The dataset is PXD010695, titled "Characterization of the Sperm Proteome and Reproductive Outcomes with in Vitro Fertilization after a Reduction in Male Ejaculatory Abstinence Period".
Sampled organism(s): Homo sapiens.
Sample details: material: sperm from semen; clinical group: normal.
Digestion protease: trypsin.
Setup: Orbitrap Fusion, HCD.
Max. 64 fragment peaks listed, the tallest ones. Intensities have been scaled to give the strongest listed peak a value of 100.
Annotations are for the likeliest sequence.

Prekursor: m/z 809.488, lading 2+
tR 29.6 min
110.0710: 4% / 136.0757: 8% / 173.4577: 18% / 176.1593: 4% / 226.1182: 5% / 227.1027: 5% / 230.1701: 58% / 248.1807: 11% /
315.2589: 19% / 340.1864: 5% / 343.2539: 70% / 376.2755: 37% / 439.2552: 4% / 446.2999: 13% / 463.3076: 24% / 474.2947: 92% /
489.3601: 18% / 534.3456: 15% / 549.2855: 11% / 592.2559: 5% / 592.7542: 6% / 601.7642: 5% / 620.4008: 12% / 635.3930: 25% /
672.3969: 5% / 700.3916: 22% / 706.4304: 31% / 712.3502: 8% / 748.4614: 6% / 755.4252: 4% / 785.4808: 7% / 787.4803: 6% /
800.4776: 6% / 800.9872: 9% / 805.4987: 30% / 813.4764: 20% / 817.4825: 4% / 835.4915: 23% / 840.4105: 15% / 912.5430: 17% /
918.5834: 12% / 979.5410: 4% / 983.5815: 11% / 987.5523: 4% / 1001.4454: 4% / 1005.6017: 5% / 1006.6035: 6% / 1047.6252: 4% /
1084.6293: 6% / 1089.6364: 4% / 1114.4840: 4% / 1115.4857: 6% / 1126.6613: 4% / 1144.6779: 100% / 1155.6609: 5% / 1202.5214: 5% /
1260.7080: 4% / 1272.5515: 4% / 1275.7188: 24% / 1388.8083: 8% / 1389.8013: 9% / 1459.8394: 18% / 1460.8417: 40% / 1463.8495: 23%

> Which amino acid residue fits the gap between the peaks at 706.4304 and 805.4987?
Between the peaks lies a gap of 99.0683, matching valine (V), for which the residue mass is 99.0684.

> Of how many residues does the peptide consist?
11 amino acid residues.

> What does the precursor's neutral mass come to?
1616.961 Da, found by subtracting 1.00728 from the m/z and multiplying the difference by 2.

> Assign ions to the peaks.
[(376.2755, "y1"), (463.3076, "y2"), (534.3456, "y3"), (635.3930, "y4"), (706.4304, "y5"), (805.4987, "y6"), (918.5834, "y7"), (1047.6252, "y8"), (1144.6779, "y9"), (1275.7188, "y10"), (343.2539, "b1"), (474.2947, "b2"), (700.3916, "b4"), (813.4764, "b5"), (912.5430, "b6"), (983.5815, "b7"), (1084.6293, "b8"), (1155.6609, "b9"), (787.4803, "y6-H2O"), (1126.6613, "y9-H2O"), (315.2589, "a1"), (446.2999, "a2"), (672.3969, "a4"), (785.4808, "a5"), (800.4776, "prec-H2O++"), (227.1027, "internal-PE"), (340.1864, "internal-PEI"), (439.2552, "internal-PEIV"), (230.1701, "cleaved tag")]

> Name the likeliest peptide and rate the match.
{"[+229.1629]-LMPEIVATASK[+229.1629]": 0.99}

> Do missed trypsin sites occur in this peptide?
Missed cleavages: none.

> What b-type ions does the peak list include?
b1, b2, b4, b5, b6, b7, b8 and b9.

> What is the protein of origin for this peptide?
Stalled ribosome sensor GCN1 (GCN1, Q92616), residues 1735 to 1745.